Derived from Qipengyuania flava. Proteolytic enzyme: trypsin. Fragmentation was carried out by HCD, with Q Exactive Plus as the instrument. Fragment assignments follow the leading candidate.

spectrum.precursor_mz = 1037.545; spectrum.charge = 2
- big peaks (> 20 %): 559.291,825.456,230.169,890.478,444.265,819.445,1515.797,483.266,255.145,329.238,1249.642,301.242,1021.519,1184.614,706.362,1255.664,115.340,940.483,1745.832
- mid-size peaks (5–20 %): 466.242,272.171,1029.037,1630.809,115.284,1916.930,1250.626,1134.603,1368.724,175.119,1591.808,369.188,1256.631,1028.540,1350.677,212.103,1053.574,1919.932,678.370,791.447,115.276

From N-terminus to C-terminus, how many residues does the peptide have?
Length: 16 residues.

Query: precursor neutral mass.
The expression (m/z − 1.00728) × 2 evaluates to 2073.075 Da.

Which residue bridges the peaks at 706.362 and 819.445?
The gap equals 113.083 and corresponds to leucine or isoleucine (L/I), which has a residue mass of 113.084.

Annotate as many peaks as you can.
[(175.119, "y1 +R"), (272.171, "y2 +P"), (483.266, "y4 +PN"), (825.456, "y7 +TLQ"), (940.483, "y8 +D"), (1053.574, "y9 +I"), (1184.614, "y10 +M"), (1368.724, "y12 +LA"), (1515.797, "y13 +F"), (1630.809, "y14 +D"), (1745.832, "y15 +D"), (329.238, "b1 +(+229.16)-V"), (444.265, "b2 +D"), (559.291, "b3 +D"), (706.362, "b4 +F"), (819.445, "b5 +L"), (890.478, "b6 +A"), (1021.519, "b7 +M"), (1134.603, "b8 +I"), (1249.642, "b9 +D"), (1350.677, "b10 +T"), (1591.808, "b12 +LQ"), (255.145, "y2-NH3"), (369.188, "y3-NH3"), (466.242, "y4-NH3"), (301.242, "a1"), (791.447, "a5"), (1028.540, "prec-H2O++"), (1029.037, "prec-NH3++"), (212.103, "int PN"), (230.169, "cleaved tag")]

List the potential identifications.
(+229.16)-VDDFLAMIDTLQPNPR - 99%

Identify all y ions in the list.
y1, y2, y4, y7, y8, y9, y10, y12, y13, y14 and y15.

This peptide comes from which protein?
PilZ domain-containing protein (D0Y83_10590, A0A222EV61), residues 92 to 107.